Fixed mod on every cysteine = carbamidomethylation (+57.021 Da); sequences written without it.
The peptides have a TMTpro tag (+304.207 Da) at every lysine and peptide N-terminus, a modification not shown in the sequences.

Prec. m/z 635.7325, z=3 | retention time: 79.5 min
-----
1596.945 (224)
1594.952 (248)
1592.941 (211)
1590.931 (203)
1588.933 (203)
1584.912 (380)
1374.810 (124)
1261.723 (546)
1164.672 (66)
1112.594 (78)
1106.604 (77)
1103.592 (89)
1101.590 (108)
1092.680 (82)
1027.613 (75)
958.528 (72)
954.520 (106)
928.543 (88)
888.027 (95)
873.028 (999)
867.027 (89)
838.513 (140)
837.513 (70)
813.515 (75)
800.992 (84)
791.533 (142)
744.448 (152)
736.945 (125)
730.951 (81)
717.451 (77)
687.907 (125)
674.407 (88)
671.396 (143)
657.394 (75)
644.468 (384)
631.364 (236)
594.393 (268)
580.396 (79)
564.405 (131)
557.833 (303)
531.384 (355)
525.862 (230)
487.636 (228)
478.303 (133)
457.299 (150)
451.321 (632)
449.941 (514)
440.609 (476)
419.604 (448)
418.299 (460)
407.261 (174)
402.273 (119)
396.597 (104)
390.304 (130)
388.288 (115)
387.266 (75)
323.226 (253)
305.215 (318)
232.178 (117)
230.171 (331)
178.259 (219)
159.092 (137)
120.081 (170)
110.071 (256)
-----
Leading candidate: LILPHVDVQLK plus a sodium ion in place of a proton (+21.982 Da), site not determined 0.90
Observed mass: 1904.176 Da
Peak identities: 451.321 y1 | 564.405 y2 | 791.533 y4 | 928.543 y5 | 1027.613 y6 | 1164.672 y7 | 1261.723 y8 | 631.364 y8(2+) | 1374.810 y9 | 687.907 y9(2+) | 744.448 y10(2+) | 418.299 b1 | 531.384 b2 | 644.468 b3 | 557.833 b7(2+) | 671.396 b9(2+) | 390.304 a1 | 110.071 immonium H | 305.215 whole tag

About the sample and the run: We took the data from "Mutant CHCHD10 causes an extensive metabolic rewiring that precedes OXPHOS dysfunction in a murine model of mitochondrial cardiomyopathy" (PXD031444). Source species: Mus musculus. The sample: material: heart. The peptides come from proteins digested with trypsin. Fragment spectra were generated by HCD and measured on Orbitrap Fusion Lumos.